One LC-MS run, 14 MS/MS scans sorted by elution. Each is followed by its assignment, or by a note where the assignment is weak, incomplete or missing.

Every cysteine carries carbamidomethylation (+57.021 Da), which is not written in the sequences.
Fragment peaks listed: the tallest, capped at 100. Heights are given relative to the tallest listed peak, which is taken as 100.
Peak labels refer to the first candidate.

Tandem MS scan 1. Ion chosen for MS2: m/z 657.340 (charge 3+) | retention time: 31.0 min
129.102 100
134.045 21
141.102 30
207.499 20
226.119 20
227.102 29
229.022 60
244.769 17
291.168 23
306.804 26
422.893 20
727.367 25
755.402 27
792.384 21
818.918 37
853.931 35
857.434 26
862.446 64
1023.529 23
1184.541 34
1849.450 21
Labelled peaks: 134.05 y1 +D, 129.10 b2^2+ +KK, 862.45 b15^2+, 853.93 b15-NH3^2+
Candidates:
1) KKVVDHYENPRNVGSLD, 0.90
PTMs: none
Chemical formula: C85H136N26O28
Organism: Homo sapiens

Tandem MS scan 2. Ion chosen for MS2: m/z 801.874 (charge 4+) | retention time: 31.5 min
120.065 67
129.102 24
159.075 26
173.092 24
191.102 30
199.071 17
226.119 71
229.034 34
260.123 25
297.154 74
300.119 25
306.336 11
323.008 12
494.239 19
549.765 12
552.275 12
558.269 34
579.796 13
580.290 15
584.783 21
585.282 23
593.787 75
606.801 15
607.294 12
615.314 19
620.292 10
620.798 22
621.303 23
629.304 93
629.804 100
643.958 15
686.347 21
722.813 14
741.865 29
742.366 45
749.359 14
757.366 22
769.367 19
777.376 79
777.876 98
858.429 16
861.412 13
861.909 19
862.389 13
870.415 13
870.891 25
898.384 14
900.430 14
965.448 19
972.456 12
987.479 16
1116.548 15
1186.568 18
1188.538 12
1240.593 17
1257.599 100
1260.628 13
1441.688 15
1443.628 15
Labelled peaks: 120.07 y1 +T, 191.10 y2 +A, 129.10 b2^2+ +KK, 615.31 b6, 686.35 b7 +A, 858.43 b9 +AT, 987.48 b10 +E, 494.24 b10^2+, 558.27 b11^2+ +Q, 1186.57 b12 +A, 593.79 b12^2+, 1257.60 b13 +A, 629.30 b13^2+, 741.87 b15^2+ +PQ, 777.38 b16^2+ +A, 173.09 y2-H2O, 260.12 y3-H2O, 584.78 b12-H2O^2+, 1240.59 b13-NH3, 620.80 b13-NH3^2+, 159.08 internal AS, 226.12 internal PQ, 297.15 internal APQ, 552.28 internal PQAPAS, 585.28 b12-H2O^2+ M+1, 621.30 b13-NH3^2+ M+1, 629.80 b13^2+ M+1, 742.37 b15^2+ M+1, 777.88 b16^2+ M+1
Candidates:
1) KKGEGDAATEQAAPQAPASSEEKAGSAETESAT, 0.90
PTMs: none
Chemical formula: C129H210N38O57
Organism: Homo sapiens

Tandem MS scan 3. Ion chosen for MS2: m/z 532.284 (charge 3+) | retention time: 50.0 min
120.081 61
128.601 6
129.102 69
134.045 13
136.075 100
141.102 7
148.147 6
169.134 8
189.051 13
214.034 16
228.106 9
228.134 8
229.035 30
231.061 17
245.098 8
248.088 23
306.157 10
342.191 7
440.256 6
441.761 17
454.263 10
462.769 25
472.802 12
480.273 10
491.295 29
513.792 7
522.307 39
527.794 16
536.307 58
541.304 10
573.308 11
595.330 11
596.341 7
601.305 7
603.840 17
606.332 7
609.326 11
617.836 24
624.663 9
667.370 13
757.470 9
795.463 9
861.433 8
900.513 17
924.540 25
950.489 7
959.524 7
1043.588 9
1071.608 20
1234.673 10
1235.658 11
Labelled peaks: 134.05 y1 +D, 248.09 y2 +N, 924.54 b9, 462.77 b9^2+, 1071.61 b10 +F, 536.31 b10^2+, 1234.67 b11 +Y, 617.84 b11^2+, 231.06 y2-NH3, 454.26 b9-NH3^2+, 527.79 b10-NH3^2+, 609.33 b11-NH3^2+, 228.13 internal IN, 342.19 internal RNA, 120.08 imm F, 136.08 imm Y
Candidates:
1) KVLRNAAGNFYIND, 0.90
PTMs: none
Chemical formula: C71H111N21O21
Organism: Homo sapiens

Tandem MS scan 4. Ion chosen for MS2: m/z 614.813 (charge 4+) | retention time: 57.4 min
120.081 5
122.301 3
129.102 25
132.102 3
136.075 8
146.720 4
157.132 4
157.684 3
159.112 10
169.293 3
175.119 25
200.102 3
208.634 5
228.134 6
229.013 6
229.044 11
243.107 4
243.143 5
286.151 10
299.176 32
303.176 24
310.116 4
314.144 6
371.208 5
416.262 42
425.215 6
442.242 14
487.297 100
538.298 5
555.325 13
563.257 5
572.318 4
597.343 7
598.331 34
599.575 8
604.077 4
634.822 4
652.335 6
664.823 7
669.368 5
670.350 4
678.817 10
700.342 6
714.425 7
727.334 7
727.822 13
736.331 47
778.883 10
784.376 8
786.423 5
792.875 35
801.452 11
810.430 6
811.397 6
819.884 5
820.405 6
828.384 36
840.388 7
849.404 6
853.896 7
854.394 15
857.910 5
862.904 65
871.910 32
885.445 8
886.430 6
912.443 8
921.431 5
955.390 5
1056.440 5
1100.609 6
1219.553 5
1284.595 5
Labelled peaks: 175.12 y1 +R, 303.18 y2 +Q, 416.26 y3 +L, 208.63 y3^2+, 487.30 y4 +A, 714.43 y6 +VQ, 801.45 y7 +S, 1100.61 y10 +DLA, 243.14 b2 +KN, 371.21 b3 +Q, 442.24 b4 +A, 555.33 b5 +L, 669.37 b6 +N, 885.45 b8 +TD, 1219.55 b11 +NYG, 678.82 b12^2+ +H, 736.33 b13^2+ +D, 792.88 b14^2+ +L, 828.38 b15^2+ +A, 871.91 b16^2+ +S, 921.43 b17^2+ +V, 286.15 y2-NH3, 598.33 y5-NH3, 425.22 b4-NH3, 538.30 b5-NH3, 652.34 b6-NH3, 727.33 b13-H2O^2+, 727.82 b13-NH3^2+, 819.88 b15-NH3^2+, 862.90 b16-H2O^2+, 912.44 b17-H2O^2+, 200.10 internal QA, 228.13 internal LN, 243.11 internal NQ, 310.12 internal GHD, 314.14 internal NQA, 136.08 imm Y
Candidates:
1) KNQALNTDNYGHDLASVQALQR, 0.99
PTMs: none
Chemical formula: C103H166N34O36
Organism: Homo sapiens

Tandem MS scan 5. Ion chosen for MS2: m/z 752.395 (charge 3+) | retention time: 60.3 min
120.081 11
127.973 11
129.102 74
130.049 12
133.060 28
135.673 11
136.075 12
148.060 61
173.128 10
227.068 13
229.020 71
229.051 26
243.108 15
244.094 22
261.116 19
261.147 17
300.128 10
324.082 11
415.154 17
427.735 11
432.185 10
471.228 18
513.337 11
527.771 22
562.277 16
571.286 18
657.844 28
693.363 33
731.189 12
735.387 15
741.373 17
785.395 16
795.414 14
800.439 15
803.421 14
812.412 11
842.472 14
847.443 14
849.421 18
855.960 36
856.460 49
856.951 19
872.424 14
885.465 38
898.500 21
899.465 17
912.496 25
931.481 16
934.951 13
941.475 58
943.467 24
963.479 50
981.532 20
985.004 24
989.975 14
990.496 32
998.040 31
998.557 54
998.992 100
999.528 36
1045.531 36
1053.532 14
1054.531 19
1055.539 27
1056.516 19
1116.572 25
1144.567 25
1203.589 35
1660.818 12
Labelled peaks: 133.06 y1 +N, 261.12 y2 +Q, 432.19 y4 +GN, 943.47 y8, 1144.57 y10 +SN, 513.34 b5, 885.47 b8 +QED, 998.56 b9 +L, 855.96 b15^2+, 912.50 b16^2+ +I, 998.04 b18^2+ +GN, 243.11 y2-H2O, 244.09 y2-NH3, 415.15 y4-NH3, 998.99 y18-NH3^2+, 1055.54 y19-NH3^2+, 981.53 b9-NH3, 847.44 b15-NH3^2+, 1053.53 b19-NH3^2+, 300.13 internal GNQ, 856.46 b15^2+ M+1
Candidates:
1) KLSLAQEDLISNRNQIGNQN, 0.90
PTMs: none
Chemical formula: C93H159N31O34
Organism: Homo sapiens
Probable co-eluting peptide: KHQAFEAELSANQSRIDALE, charge 3, m/z 753.04; its peaks: 148.06 y1, 803.42 y7, 931.48 y8, 1045.53 y9, 1054.53 b9, 1203.59 y11

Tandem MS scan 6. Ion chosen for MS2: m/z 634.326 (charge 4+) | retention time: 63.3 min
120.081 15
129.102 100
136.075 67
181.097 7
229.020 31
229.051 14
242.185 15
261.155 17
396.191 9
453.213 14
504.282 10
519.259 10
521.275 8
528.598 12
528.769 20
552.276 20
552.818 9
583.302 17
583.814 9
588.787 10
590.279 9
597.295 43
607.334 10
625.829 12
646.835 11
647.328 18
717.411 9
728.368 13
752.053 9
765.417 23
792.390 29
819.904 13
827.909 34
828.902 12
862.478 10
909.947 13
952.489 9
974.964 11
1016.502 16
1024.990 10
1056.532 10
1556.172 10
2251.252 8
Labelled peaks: 261.16 y2 +KN, 717.41 y6, 1056.53 b9, 528.77 b9^2+, 597.30 b10^2+ +H, 646.84 b11^2+ +V, 728.37 b12^2+ +Y, 792.39 b13^2+ +Q, 528.60 b13^3+, 827.91 b14^2+ +A, 552.28 b14^3+, 862.48 y7-H2O, 952.49 y16-H2O^2+, 588.79 b10-NH3^2+, 242.19 internal LK, 136.08 imm Y
Candidates:
1) KCRAPEVSQHVYQAYETILKN, 0.90
PTMs: only the fixed ones
Chemical formula: C111H176N32O34S
Organism: Homo sapiens

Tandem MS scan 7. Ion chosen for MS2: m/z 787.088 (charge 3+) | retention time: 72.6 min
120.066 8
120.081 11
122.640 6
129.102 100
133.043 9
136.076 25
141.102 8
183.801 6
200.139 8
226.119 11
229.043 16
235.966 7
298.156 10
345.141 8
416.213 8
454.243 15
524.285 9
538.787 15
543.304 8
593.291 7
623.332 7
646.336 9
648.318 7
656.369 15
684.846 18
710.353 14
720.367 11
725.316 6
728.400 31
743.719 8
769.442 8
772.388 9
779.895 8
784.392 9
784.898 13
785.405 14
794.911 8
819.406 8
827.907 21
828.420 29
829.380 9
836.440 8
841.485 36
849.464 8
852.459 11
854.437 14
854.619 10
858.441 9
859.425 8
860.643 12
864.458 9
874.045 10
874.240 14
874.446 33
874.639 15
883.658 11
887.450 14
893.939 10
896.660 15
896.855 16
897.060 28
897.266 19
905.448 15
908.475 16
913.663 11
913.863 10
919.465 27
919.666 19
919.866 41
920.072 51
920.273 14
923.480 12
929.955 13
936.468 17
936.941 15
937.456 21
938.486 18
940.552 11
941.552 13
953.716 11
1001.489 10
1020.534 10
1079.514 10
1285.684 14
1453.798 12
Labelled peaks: 120.07 y1 +T, 416.21 y4 +PQA, 728.40 y7 +GRV, 841.49 y8 +I, 940.55 y9 +V, 852.46 y16^2+, 656.37 b5, 454.24 b7^2+ +HN, 710.35 b12^2+, 298.16 b2-NH3, 836.44 b15-NH3^2+, 941.55 y9 M+1
Candidates:
1) KWIDIHNPATNEVIGRVPQAT, 0.90
PTMs: none
Chemical formula: C105H167N31O31
Organism: Homo sapiens

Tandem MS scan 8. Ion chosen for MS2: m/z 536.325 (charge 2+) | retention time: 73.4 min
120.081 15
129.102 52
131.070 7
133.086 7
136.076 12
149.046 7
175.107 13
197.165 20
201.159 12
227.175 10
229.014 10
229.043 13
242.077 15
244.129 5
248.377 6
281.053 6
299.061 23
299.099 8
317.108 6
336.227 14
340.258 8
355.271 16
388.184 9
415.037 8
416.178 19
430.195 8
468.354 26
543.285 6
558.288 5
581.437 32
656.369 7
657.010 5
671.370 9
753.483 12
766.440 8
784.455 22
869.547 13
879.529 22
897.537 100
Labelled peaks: 175.11 y2 +VG, 355.27 b3 +KLL, 468.35 b4 +L, 581.44 b5 +I, 753.48 b7 +GD, 897.54 b9 +SG, 416.18 y5-H2O, 879.53 b9-H2O, 869.55 a9, 227.18 internal LL, 244.13 internal SGV, 317.11 internal GDSG, 340.26 internal LLL
Candidates:
1) KLLLIGDSGVG, 0.50
2) KLLIIGDSGVG, 0.50
Mass alone cannot separate the I and L versions.

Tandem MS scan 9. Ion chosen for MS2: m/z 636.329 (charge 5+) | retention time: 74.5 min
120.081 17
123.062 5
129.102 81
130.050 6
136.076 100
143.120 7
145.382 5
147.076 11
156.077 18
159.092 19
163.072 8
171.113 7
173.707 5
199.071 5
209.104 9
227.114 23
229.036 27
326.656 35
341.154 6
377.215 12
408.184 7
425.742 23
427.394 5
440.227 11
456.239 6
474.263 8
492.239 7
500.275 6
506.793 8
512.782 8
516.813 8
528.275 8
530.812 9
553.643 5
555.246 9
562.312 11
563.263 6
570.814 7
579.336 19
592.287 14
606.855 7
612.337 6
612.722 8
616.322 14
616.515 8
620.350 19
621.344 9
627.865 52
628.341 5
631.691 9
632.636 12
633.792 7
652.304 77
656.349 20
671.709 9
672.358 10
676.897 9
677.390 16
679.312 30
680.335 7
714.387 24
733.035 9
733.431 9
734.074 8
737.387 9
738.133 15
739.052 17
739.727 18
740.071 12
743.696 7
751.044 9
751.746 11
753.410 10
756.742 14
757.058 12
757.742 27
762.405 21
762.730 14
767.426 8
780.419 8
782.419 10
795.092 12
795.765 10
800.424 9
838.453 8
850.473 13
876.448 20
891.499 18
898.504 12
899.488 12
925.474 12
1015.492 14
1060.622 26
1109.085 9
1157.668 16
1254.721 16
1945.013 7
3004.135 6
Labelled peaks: 227.11 y2 +HA, 341.15 y3 +N, 440.23 y4 +V, 555.25 y5 +D, 652.30 y6 +P, 326.66 y6^2+, 408.18 y7^2+ +Y, 898.50 b9, 570.81 b11^2+ +KN, 620.35 b12^2+ +V, 676.90 b13^2+ +I, 733.43 b14^2+ +I, 209.10 y2-H2O, 782.42 b8-NH3, 562.31 b11-NH3^2+, 1109.09 b21-H2O^2+, 136.08 imm Y, 159.09 imm W
Candidates:
1) KLGVTANDVKNVIIWGNHSSTQYPDVNHA, 0.90
PTMs: none
Chemical formula: C140H217N41O44
Organism: Homo sapiens

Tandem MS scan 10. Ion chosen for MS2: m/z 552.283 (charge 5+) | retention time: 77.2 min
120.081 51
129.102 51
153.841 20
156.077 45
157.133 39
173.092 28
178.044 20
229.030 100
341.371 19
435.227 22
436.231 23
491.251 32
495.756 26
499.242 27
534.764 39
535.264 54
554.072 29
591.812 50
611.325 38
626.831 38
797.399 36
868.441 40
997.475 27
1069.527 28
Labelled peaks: 156.08 y1 +H, 611.33 y5, 797.40 y6 +W, 868.44 y7 +A, 997.48 y8 +E, 499.24 y8^2+, 534.76 y9^2+ +A, 626.83 y11^2+ +AI, 435.23 b11^3+
Candidates:
1) KVQRAVCM[Oxidation]LSNTTAIAEAWARLDH, 0.90
PTMs: oxidation on M8
Chemical formula: C117H193N37O36S2

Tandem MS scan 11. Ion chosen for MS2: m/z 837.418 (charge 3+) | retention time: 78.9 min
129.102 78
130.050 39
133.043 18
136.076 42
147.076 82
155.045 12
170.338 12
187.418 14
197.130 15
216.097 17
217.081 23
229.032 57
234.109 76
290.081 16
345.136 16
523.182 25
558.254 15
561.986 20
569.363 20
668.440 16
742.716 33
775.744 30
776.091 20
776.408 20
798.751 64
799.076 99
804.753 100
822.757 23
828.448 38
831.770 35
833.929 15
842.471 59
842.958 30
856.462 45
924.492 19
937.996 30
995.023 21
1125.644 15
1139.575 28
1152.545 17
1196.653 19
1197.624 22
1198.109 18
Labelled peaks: 147.08 y1 +Q, 234.11 y2 +S, 523.18 y4 +CE, 569.36 b5, 668.44 b6 +V, 856.46 b17^2+, 938.00 b18^2+ +Y, 130.05 y1-NH3, 216.10 y2-H2O, 217.08 y2-NH3, 345.14 y3-H2O, 133.04 imm C(cam), 136.08 imm Y
Candidates:
1) KIIDVVKTGIEQGSDAGYLCESQ, 0.90
PTMs: only the fixed ones
Chemical formula: C107H176N28O39S
Organism: Homo sapiens

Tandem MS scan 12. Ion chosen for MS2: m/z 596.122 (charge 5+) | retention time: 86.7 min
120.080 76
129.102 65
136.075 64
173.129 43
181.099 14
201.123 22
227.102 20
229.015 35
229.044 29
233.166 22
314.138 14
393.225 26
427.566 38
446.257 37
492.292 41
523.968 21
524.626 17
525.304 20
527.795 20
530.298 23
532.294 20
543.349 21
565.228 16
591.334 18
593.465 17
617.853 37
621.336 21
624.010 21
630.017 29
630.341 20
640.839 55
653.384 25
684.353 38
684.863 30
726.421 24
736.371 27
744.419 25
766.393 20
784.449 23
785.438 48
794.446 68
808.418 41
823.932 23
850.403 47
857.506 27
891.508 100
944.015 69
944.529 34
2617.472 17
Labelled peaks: 891.51 y8, 446.26 y8^2+, 527.80 y9^2+ +Y, 640.84 y11^2+ +PE, 427.57 y11^3+, 684.35 y12^2+ +S, 543.35 b5, 744.42 b7 +NS, 857.51 b8 +L, 129.10 y1-H2O, 726.42 b7-H2O, 591.33 internal PSHRI, 120.08 imm F, 136.08 imm Y
Candidates:
1) KSTLINSLFLTDLYSPEYPGPSHRIK, 0.90
PTMs: none
Chemical formula: C137H214N34O40
Organism: Homo sapiens

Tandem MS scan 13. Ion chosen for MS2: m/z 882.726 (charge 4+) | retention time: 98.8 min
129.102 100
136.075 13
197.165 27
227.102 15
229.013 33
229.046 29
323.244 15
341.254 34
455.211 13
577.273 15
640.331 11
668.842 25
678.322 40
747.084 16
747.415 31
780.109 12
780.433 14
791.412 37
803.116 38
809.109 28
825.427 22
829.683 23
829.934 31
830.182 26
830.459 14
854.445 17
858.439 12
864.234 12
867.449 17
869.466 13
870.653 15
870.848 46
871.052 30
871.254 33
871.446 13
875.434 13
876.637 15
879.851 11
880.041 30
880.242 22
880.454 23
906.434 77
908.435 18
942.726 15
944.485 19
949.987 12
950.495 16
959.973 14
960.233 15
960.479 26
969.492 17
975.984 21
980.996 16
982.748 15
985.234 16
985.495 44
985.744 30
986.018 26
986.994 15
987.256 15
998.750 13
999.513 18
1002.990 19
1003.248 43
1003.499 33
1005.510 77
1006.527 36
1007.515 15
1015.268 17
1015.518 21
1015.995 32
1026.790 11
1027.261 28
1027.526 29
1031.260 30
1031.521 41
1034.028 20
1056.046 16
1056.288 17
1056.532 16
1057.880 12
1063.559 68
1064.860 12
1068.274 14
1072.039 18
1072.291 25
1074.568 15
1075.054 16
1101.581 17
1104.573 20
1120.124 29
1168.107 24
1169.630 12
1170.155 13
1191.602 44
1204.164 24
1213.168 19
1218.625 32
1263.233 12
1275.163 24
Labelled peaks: 577.27 y4, 678.32 y5 +T, 791.41 y6 +L, 906.43 y7 +D, 1005.51 y8 +V, 1104.57 y9 +V, 1191.60 y10 +S, 1168.11 y21^2+, 1218.63 y22^2+ +T, 1275.16 y23^2+ +L, 341.25 b3 +KVI, 323.24 b3-H2O, 1204.16 b23-NH3^2+
Candidates:
1) KVIPELNGKLTGMAFRVPTANVSVVDLTCRLE, 0.90
PTMs: only the fixed ones
Chemical formula: C155H263N43O46S2
Organism: Homo sapiens

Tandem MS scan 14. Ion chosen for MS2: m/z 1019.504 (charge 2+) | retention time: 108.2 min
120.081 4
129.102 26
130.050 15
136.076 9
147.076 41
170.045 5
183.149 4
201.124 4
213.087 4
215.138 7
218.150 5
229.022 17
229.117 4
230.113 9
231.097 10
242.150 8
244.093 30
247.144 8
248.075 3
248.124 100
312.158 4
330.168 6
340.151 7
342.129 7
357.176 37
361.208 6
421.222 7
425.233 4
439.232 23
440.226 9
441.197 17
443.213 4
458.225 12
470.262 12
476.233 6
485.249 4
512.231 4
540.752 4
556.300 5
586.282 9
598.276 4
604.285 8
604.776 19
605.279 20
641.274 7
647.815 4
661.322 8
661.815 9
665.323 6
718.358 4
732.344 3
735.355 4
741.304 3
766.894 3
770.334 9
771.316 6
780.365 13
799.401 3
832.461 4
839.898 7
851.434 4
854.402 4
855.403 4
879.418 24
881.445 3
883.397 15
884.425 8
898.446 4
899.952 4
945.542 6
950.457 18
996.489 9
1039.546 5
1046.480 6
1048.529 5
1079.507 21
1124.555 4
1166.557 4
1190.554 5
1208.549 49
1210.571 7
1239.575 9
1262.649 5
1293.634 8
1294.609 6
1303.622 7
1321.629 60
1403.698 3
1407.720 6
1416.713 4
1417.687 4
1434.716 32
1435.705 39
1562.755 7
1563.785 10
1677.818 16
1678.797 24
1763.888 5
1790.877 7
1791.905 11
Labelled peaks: 147.08 y1 +Q, 248.12 y2 +T, 361.21 y3 +I, 476.23 y4 +D, 604.29 y5 +Q, 439.23 b3 +KFY, 665.32 b5 +PE, 780.37 b6 +D, 879.42 b7 +V, 950.46 b8 +A, 1079.51 b9 +E, 1208.55 b10 +E, 604.78 b10^2+, 1321.63 b11 +L, 661.32 b11^2+, 1434.72 b12 +I, 1562.76 b13 +Q, 1677.82 b14 +D, 1790.88 b15 +I, 130.05 y1-NH3, 230.11 y2-H2O, 231.10 y2-NH3, 458.23 y4-H2O, 586.28 y5-H2O, 421.22 b3-H2O, 1190.55 b10-H2O, 1303.62 b11-H2O, 1416.71 b12-H2O, 1417.69 b12-NH3, 851.43 a7, 1293.63 a11, 201.12 internal DI-CO, 215.14 internal IT, 229.12 internal DI, 242.15 internal IQ, 244.09 internal QD, 330.17 internal DIT, 342.13 internal PED, 357.18 internal IQD, 441.20 internal PEDV, 443.21 internal AEEL, 470.26 internal LIQD, 512.23 internal PEDVA, 641.27 internal PEDVAE, 120.08 imm F, 136.08 imm Y, 605.28 b10^2+ M+1
Candidates:
1) KFYPEDVAEELIQDITQ, 0.99
PTMs: none
Chemical formula: C92H140N20O32
Organism: Homo sapiens

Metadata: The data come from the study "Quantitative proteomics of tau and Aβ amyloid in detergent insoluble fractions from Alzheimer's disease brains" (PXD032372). Derived from Homo sapiens. Sample conditions: material: frontal cortex; clinical group: Alzheimer's disease. The digest was prepared with Lys-N. Which instrument and fragmentation? Orbitrap Eclipse and HCD.